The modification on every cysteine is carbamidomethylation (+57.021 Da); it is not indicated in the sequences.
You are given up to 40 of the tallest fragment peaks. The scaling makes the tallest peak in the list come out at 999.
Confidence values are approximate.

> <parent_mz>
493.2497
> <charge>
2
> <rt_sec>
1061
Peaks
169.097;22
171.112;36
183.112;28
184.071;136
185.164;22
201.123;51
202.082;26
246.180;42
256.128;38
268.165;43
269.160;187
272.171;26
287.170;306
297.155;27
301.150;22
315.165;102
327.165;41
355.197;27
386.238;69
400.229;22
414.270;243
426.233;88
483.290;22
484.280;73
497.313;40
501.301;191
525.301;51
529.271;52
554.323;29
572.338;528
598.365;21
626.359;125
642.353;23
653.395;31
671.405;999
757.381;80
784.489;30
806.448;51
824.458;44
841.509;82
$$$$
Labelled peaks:
- 272.171: y2
- 400.229: y3
- 529.271: y4
- 642.353: y5
- 757.381: y6
- 201.123: a2
Potential peptides: {"EVDLEQPR": "highly likely, 90%"}
PTMs: none
Formula: C41H68N12O16
Monoisotopic mass: 984.4876 Da
Error: -2.8 ppm
Source protein: Membrane-anchored lipid-binding protein LAM5 (LAM5, P43560)
Protein positions: 607-614
Taxon: Saccharomyces cerevisiae
Precursor neutral mass: 984.485 Da

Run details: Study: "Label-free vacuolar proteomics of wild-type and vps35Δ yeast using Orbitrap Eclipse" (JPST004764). Organism: Saccharomyces cerevisiae. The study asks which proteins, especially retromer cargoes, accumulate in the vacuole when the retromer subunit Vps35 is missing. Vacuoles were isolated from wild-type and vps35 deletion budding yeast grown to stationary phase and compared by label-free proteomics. Sample details: strain: BY4741; material: isolated vacuoles; genotype: vps35 deletion; time: stationary phase. For digestion, trypsin was used. Mass spectrometer: Orbitrap Eclipse. Fragmentation method: HCD.